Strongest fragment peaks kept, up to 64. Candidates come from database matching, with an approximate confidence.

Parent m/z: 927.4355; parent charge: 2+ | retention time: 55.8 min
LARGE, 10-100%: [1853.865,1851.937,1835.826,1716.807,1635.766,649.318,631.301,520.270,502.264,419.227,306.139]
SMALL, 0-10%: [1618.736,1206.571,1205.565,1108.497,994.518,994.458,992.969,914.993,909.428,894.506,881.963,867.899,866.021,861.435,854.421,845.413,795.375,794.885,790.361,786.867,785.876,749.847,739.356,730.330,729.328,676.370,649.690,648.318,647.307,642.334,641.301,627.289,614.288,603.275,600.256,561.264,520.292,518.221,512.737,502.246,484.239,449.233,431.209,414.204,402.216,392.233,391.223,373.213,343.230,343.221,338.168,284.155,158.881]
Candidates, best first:
* FASLTEPNPSYHGVSFT (0.99)
Molecular formula: C85H120N20O27
Calculated monoisotopic mass: 1852.8632 Da
Bonds covered: 9 of 16
Precursor neutral mass: 1852.856 Da
Cleavage: one end was not made by the enzyme
Stretches of unproven order: F1-A2, P9-Y11, H12-F16
Peak annotations: 306.139 [b3], 419.227 [b4], 431.209 [SLTE internal], 502.264 [b5-H2O], 520.270 [b5], 603.275 [y11^2], 631.301 [b6-H2O], 641.301 [PSYHGV internal], 647.307 [y6], 649.318 [b6], 785.876 [b15-NH3^2], 867.899 [b16^2], 994.458 [y9], 1108.497 [y10], 1205.565 [y11], 1206.571 [y11 13C], 1618.736 [y15-NH3], 1635.766 [y15], 1716.807 [b16-H2O], 1853.865 [precursor]

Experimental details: The protease here was trypsin.